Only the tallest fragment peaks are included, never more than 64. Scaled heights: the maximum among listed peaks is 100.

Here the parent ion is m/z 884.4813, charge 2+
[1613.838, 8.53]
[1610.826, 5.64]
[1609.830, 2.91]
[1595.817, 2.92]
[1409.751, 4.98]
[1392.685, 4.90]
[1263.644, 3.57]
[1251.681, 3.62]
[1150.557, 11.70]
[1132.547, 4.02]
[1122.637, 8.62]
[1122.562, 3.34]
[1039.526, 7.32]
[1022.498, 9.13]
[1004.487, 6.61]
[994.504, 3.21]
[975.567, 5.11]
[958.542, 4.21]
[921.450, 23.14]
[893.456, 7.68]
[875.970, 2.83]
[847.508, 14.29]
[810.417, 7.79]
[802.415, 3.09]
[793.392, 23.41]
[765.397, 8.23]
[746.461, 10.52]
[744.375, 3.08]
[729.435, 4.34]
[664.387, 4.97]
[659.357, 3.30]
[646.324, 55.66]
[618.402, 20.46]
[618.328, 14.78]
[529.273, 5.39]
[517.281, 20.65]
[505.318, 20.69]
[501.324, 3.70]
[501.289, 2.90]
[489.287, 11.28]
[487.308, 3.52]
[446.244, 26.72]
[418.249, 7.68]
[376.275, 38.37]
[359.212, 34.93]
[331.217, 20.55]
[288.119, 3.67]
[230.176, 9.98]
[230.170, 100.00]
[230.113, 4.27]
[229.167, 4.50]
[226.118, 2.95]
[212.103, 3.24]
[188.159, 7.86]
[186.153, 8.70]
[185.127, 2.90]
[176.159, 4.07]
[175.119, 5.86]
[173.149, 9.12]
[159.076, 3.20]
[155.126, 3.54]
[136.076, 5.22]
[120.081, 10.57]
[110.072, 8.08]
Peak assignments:
376.28: y1 +K(tmt)
505.32: y2 +E
618.40: y3 +L
746.46: y4 +Q
847.51: y5 +T
975.57: y6 +Q
1122.64: y7 +F
1251.68: y8 +E
1409.75: y10 +SA
359.21: b1 +(tmt)-E
446.24: b2 +S
517.28: b3 +A
646.32: b4 +E
793.39: b5 +F
921.45: b6 +Q
1022.50: b7 +T
1150.56: b8 +Q
1263.64: b9 +L
1392.69: b10 +E
487.31: y2-H2O
729.44: y4-NH3
958.54: y6-NH3
1004.49: b7-H2O
1132.55: b8-H2O
331.22: a1
418.25: a2
489.29: a3
618.33: a4
765.40: a5
893.46: a6
994.50: a7
1122.56: a8
875.97: p-NH3++
159.08: SA internal
212.10: QT-H2O internal
230.11: QT internal
288.12: SAE internal
120.08: Imm-F
230.17: whole tag
Possible peptides:
  (tmt)-ESAEFQTQLEK(tmt): 99%
Residues whose order the peaks leave open: none

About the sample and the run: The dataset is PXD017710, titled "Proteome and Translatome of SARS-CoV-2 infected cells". Biological source: Homo sapiens. Recorded for this sample: run type: fraction series; material: cells; fraction: 2. Digestion protease: trypsin. The fragmentation method was HCD, and the measurements were made on Q Exactive HF.